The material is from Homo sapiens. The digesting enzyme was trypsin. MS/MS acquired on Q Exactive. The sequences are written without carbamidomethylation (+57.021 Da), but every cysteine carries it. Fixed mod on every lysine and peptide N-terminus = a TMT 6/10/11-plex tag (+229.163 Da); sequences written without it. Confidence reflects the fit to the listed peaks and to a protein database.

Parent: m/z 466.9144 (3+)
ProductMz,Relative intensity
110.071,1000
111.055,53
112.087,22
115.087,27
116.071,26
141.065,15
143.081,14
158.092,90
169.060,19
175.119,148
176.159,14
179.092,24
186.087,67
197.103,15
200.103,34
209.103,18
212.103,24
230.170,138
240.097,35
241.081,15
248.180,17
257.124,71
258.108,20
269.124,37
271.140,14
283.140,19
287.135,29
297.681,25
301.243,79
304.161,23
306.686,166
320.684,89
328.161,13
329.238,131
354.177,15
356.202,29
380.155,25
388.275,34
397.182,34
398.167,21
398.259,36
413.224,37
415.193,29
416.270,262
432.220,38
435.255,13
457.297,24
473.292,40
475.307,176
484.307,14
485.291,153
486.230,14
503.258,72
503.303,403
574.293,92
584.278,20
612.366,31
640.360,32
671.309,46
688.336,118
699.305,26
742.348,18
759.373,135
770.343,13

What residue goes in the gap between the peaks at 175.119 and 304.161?
The interval measures 129.042 and matches glutamate (E), residue mass 129.043.

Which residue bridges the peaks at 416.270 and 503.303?
The residue matching the gap of 87.033 is serine (S), residue mass 87.032.

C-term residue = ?
Arginine, i.e. R.

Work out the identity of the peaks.
m/z 175.119: y1 +R
m/z 304.161: y2 +E
m/z 432.220: y3 +Q
m/z 503.258: y4 +A
m/z 574.293: y5 +A
m/z 688.336: y6 +N
m/z 759.373: y7 +A
m/z 329.238: b1 +V
m/z 416.270: b2 +S
m/z 503.303: b3 +S
m/z 640.360: b4 +H
m/z 320.684: b4++
m/z 356.202: b5++ +A
m/z 413.224: b6++ +N
m/z 158.092: y1-NH3
m/z 287.135: y2-NH3
m/z 415.193: y3-NH3
m/z 486.230: y4-NH3
m/z 671.309: y6-NH3
m/z 742.348: y7-NH3
m/z 398.259: b2-H2O
m/z 485.291: b3-H2O
m/z 301.243: a1
m/z 388.275: a2
m/z 475.307: a3
m/z 612.366: a4
m/z 115.087: internal-AA-CO
m/z 143.081: internal-AA
m/z 186.087: internal-AN
m/z 200.103: internal-AQ
m/z 209.103: internal-HA
m/z 240.097: internal-QE-H2O
m/z 257.124: internal-ANA
m/z 258.108: internal-QE
m/z 271.140: internal-AAQ
m/z 328.161: internal-ANAA
m/z 110.071: imm(H)
m/z 112.087: imm(R-NH3)
m/z 230.170: intact tag

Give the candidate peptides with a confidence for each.
VSSHANAAQER, probability 99%